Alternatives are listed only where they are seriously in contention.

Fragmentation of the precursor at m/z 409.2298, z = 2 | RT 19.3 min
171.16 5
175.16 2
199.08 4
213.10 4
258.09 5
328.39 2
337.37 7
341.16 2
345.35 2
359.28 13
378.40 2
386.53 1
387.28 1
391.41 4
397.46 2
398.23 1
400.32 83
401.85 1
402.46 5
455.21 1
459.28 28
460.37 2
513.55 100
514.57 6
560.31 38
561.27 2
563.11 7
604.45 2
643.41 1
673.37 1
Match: SGLTGGGLR
Assignment confidence: near certain, 99%
Elemental formula: C33H60N12O12; Precursor error: -0.4 ppm; Intensity explained: 56%; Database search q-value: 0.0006; Precursor neutral mass: 816.445 Da; Order not shown by the fragments: S1-G2, G6-L8
Peak labels:
ion	m/z
y1	175.16
b3	258.09
y7++	337.37
b4-H2O	341.16
b4	359.28
precursor-H2O++	400.32
y4	402.46
y5	459.28
y5 iso1	460.37
y6	560.31
y6 iso1	561.27
b8	643.41

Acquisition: The sample derives from Verticillium longisporum. Conditions of this sample: strain: Vl43; material: culture supernatant (exoproteome); medium: simulated xylem medium; time: 4 days in test medium after 4 days pre-culture. The proteins had been digested by trypsin. MS instrument: LTQ Orbitrap Velos | fragmentation: CID. Fragment tolerance: 0.5 m/z.